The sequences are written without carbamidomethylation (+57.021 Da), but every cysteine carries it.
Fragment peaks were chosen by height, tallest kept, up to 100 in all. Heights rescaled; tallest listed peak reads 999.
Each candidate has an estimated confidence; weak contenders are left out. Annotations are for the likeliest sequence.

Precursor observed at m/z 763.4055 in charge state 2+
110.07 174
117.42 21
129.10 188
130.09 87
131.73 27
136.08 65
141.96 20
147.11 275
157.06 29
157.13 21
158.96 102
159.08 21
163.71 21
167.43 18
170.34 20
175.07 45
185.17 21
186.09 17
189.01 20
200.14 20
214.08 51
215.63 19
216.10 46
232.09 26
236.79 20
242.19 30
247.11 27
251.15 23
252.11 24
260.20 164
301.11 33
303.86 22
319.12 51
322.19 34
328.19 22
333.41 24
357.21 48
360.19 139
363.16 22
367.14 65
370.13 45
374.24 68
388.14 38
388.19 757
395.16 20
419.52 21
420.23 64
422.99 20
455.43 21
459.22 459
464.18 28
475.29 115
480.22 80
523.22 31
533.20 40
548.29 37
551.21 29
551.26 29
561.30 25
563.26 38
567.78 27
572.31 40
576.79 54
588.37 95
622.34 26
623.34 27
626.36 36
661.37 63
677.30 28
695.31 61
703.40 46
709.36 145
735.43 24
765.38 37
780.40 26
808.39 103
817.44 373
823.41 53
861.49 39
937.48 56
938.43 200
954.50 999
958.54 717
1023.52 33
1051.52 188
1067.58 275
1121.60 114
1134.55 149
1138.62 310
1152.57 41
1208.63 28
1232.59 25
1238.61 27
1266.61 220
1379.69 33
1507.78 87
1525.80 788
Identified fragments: y1 +K = 147.11 | y2 +L = 260.20 | y3 +N = 374.24 | y4 +T = 475.29 | y5 +I = 588.37 | y6 +D = 703.40 | y7 +N = 817.44 | y8 +H = 954.50 | y9 +I = 1067.58 | y10 +A = 1138.62 | y11++ +I = 626.36 | b3 +[-17.0265]-QYI = 388.19 | b4 +A = 459.22 | b5 +I = 572.31 | b6 +H = 709.36 | b7 +N = 823.41 | b8 +D = 938.43 | b9 +I = 1051.52 | b10 +T = 1152.57 | b10++ = 576.79 | b11 +N = 1266.61 | b12 +L = 1379.69 | y1-H2O = 129.10 | y1-NH3 = 130.09 | y2-H2O = 242.19 | y3-NH3 = 357.21 | y8-NH3 = 937.48 | y10-NH3 = 1121.60 | y10-NH3++ = 561.30 | b10-H2O = 1134.55 | b10-H2O++ = 567.78 | a2 = 247.11 | a3 = 360.19 | a9 = 1023.52 | a11 = 1238.61 | parent = 1525.80 | internal TN = 216.10 | internal IH = 251.15 | internal HN = 252.11 | internal AIH = 322.19 | internal HND = 367.14 | internal IHND = 480.22 | imm(H) = 110.07 | imm(Y) = 136.08
Best match: [-17.0265]-QYIAIHNDITNLK
Assignment confidence: secure, 99%
Other contenders: none found
Mods: cyclisation to pyroglutamate on the N-terminus; Monoisotopic mass: 1524.7936 Da; Error: +1.8 ppm; Matched intensity: 75%; Cleavages seen: 11 of 12; Observed mass: 1524.796 Da; Residues the ladder does not order: Q1-Y2

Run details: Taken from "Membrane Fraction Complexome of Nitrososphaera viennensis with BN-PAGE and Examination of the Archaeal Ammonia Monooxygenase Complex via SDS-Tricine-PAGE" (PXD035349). The sample was obtained from Nitrososphaera viennensis EN76. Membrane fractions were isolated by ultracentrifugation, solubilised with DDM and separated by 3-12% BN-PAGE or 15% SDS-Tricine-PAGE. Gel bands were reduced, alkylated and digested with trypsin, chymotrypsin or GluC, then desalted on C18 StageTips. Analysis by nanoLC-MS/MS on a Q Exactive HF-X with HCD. Proteins were proteolysed with trypsin. Note that fragments of known charge are reported as if singly charged.